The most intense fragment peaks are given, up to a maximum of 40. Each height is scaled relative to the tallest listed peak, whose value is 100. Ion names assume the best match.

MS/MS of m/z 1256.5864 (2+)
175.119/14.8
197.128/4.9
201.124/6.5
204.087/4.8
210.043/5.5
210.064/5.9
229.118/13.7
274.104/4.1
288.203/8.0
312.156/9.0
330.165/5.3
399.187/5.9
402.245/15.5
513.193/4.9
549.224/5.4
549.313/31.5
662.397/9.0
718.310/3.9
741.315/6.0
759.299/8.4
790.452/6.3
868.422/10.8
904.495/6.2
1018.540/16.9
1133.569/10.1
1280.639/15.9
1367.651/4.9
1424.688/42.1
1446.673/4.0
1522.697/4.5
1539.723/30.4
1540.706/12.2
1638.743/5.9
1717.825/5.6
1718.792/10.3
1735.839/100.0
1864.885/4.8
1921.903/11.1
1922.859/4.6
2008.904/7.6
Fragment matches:
y(1)+: 175.12
y(2)+: 288.20
y(3)+: 402.25
y(4)+: 549.31
y(5)+: 662.40
y(6)+: 790.45
y(7)+: 904.50
y(8)+: 1018.54
y(9)+: 1133.57
y(10)+: 1280.64
y(11)+: 1367.65
y(12)+: 1424.69
y(13)+: 1539.72
y(15)+: 1735.84
y(15)++: 868.42
y(16)+: 1864.89
y(17)+: 1921.90
b(2)+: 229.12
b(3)+: 330.17
y(13)-NH3+: 1522.70
y(15)-H2O+: 1717.83
y(15)-NH3+: 1718.79
b(3)-H2O+: 312.16
b(4)-H2O+: 399.19
a(2)+: 201.12
int(PV): 197.13
int(SGE): 274.10
Top hit: VETSSSGEPVDGSFDNNQIFNLR
Reliability: secure
Modified residues: none | Formula: C106H162N30O41 | Precursor error: +2.7 ppm | Bonds covered: 18 of 22 | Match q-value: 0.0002 | Measured neutral mass: 2511.158 Da | Residues whose order the peaks leave open: V1-E2, P9-V10

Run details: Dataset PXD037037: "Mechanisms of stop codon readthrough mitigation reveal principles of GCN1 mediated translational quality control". Organisms in this study: Caenorhabditis elegans and Homo sapiens. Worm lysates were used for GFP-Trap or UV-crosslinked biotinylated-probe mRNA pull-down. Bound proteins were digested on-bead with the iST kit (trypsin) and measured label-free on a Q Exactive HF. The digesting enzyme was trypsin. Spectra were recorded on Q Exactive HF using HCD fragmentation.